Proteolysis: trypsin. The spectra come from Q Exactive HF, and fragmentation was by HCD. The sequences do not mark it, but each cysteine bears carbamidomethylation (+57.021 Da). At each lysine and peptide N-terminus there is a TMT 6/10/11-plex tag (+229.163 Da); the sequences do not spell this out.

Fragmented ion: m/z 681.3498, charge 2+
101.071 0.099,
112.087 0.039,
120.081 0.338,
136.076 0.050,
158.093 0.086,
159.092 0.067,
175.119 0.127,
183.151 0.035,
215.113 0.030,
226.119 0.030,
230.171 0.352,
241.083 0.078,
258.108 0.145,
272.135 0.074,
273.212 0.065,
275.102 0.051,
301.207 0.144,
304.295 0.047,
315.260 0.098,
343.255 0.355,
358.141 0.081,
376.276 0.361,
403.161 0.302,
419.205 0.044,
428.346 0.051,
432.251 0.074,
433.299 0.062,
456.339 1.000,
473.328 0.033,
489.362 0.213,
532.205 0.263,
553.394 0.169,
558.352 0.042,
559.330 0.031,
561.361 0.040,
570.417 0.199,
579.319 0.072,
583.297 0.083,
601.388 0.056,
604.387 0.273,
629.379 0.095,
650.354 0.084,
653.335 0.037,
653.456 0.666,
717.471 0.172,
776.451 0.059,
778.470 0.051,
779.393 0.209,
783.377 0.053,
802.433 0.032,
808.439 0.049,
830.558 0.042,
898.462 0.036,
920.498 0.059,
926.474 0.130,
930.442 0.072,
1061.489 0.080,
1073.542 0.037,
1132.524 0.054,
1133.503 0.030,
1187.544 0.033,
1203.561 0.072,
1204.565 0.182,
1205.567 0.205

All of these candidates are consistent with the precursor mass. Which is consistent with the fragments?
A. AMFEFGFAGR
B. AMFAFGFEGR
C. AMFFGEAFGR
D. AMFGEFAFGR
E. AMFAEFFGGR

E = AMFAEFFGGR. b and y ion matches: 7 for A, 8 for B, 7 for C, 7 for D and 12 for E.

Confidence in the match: secure
Peak assignments: 175.119 -> y1 +R, 583.297 -> y5, 783.377 -> y7 +AE, 930.442 -> y8 +F, 1061.489 -> y9 +M, 301.207 -> b1 +A, 432.251 -> b2 +M, 579.319 -> b3 +F, 650.354 -> b4 +A, 779.393 -> b5 +E, 926.474 -> b6 +F, 1073.542 -> b7 +F, 158.093 -> y1-NH3, 215.113 -> y2-NH3, 272.135 -> y3-NH3, 419.205 -> y4-NH3, 273.212 -> a1, 112.087 -> imm(R-NH3), 120.081 -> imm(F), 230.171 -> intact tag